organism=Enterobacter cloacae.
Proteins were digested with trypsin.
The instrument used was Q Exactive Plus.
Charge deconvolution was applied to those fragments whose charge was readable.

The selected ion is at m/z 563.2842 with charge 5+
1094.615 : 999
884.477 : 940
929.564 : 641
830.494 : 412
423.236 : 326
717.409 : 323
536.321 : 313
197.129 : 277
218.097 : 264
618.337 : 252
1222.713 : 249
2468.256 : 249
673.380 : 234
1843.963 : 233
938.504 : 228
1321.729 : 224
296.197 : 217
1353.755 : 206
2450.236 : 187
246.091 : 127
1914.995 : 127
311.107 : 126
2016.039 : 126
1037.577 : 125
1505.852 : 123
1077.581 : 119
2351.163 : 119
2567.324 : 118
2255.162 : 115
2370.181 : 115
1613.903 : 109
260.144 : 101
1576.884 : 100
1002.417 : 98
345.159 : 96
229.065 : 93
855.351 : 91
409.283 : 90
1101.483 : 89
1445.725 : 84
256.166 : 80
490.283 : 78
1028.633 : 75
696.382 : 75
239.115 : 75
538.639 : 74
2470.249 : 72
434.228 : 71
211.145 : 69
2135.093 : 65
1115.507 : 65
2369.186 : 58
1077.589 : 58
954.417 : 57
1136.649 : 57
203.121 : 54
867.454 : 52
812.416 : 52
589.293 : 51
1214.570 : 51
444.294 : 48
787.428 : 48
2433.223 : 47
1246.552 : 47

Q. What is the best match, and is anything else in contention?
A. NMVVDTHTAN(+0.98)DFIMKPLPNHLFTR, very likely, 90%

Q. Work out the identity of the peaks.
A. 211.145 internal PL | 218.097 a2 | 229.065 b2-NH3 | 239.115 internal TH | 246.091 b2 | 260.144 internal MK | 345.159 b3 | 423.236 y3 | 434.228 y7-NH3(2+) | 490.283 y8-H2O(2+) | 536.321 y4 | 538.639 y13(3+) | 673.380 y5 | 787.428 y6 | 867.454 y7-NH3 | 884.477 y7 | 1077.581 y9-NH3 | 1094.615 y9 | 1222.713 y10 | 1353.755 y11 | 1613.903 y13 | 1843.963 y15 | 1914.995 y16 | 2016.039 y17 | 2135.093 y18-H2O | 2351.163 y20-H2O | 2369.186 y20 | 2370.181 y20 M+1 | 2450.236 y21-H2O | 2468.256 y21 | 2567.324 y22

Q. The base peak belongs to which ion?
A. The ion observed at m/z 1094.615 is y9. It represents the last 9 residues (PLPNHLFTR), charge 1+.

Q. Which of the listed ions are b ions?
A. b2 and b3.

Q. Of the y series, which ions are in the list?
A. y3, y4, y5, y6, y7, y9, y10, y11, y13, y15, y16, y17, y20, y21 and y22.